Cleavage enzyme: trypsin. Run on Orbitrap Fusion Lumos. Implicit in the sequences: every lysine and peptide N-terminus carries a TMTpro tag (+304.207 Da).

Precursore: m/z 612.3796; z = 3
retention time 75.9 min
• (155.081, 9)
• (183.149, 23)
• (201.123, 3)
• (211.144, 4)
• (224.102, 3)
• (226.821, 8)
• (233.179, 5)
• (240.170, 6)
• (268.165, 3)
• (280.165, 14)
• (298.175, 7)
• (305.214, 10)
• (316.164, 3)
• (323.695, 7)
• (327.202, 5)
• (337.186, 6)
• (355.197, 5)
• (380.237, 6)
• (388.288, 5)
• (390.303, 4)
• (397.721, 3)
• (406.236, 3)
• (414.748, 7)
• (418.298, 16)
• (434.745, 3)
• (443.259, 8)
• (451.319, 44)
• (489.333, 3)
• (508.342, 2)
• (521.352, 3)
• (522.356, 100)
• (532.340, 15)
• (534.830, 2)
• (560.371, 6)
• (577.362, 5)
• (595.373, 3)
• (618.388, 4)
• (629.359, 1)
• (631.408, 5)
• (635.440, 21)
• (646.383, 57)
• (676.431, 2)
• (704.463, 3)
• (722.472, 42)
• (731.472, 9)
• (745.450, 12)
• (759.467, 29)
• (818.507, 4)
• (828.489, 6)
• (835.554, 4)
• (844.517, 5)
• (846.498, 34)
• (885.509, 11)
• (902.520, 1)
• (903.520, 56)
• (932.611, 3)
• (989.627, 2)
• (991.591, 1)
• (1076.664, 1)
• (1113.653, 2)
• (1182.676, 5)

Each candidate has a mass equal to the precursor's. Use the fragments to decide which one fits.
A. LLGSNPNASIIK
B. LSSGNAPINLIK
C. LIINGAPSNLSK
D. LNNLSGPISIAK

D
Match counts for b and y ions: 3 for A, 2 for B, 2 for C and 16 for D.

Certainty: very strong
Identified fragments:
* 522.356 = y(2)
* 646.383 = b(3)
* 903.520 = b(6)
* 451.319 = y(1)
* 722.472 = y(4)
* 846.498 = b(5)
* 759.467 = b(4)
* 183.149 = internal-PI-CO
* 635.440 = y(3)
* 418.298 = b(1)
* 532.340 = b(2)
* 280.165 = internal-PIS-H2O
* 885.509 = b(6)-H2O
* 305.214 = cleaved tag
* 731.472 = a(4)
* 155.081 = internal-GP
* 298.175 = internal-PIS
* 828.489 = b(5)-H2O
* 355.197 = internal-LSGP
* 1182.676 = b(9)-H2O
* 835.554 = y(5)
* 618.388 = a(3)
* 211.144 = internal-PI
* 818.507 = a(5)
* 390.303 = a(1)
* 595.373 = y(9)++
* 201.123 = internal-LS
* 932.611 = y(6)
* 704.463 = y(4)-H2O
* 268.165 = internal-GPI
* 989.627 = y(7)
* 1113.653 = b(8)
* 629.359 = b(3)-NH3
* 1076.664 = y(8)